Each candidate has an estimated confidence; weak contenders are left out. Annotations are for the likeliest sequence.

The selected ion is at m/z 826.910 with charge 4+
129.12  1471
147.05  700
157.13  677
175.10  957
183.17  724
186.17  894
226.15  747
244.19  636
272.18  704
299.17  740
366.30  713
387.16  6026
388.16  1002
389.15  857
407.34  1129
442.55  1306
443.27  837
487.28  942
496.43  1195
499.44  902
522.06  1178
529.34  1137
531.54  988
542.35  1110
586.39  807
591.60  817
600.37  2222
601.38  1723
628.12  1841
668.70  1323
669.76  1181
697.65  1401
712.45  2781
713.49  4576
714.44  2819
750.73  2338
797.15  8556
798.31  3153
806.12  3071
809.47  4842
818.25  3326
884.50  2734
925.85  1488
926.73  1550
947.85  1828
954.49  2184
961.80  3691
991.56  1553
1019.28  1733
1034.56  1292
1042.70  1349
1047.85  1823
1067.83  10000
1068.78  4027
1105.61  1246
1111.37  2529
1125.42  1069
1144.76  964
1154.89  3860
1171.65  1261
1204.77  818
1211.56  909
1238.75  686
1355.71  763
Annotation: 1067.83 = y21(2+), 797.15 = y16(2+), 809.47 = y8-H2O, 1154.89 = y23(2+), 961.80 = y19(2+), 884.50 = y9 or b9, 1111.37 = y22(2+), 628.12 = y13(2+), 1019.28 = y20(2+), 925.85 = y18(2+) or y28(3+), 1042.70 = y11, 1171.65 = b12, 522.06 = y11(2+), 407.34 = b8(2+), 542.35 = y6, 175.10 = y1, 1211.56 = y24(2+) or b24(2+), 499.44 = b10(2+), 586.39 = b12(2+), 1355.71 = a14, 299.17 = y3-H2O, 157.13 = y1-H2O
Assignment: SGRNDGLLALSSPDAEEPQLPDGTGREGPAAAR
Probability: 90%
PTMs: none
Chemical formula: C136H222N44O52
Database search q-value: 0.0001
Protein match: Isoform 5 of Protein transport protein Sec16A (SEC16A, O15027-5)
Position in protein: 2242-2274
Protein's organism: Homo sapiens

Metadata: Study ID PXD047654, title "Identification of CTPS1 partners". Origin (species): Homo sapiens. Experimental condition: strain: HEK293T; material: cells; extract: GFP-Trap immunoprecipitate, on-bead tryptic digest. Digestion: trypsin. MS/MS on Orbitrap Fusion, fragmentation by HCD. Fragment masses are of low resolution, good to about 0.5 m/z.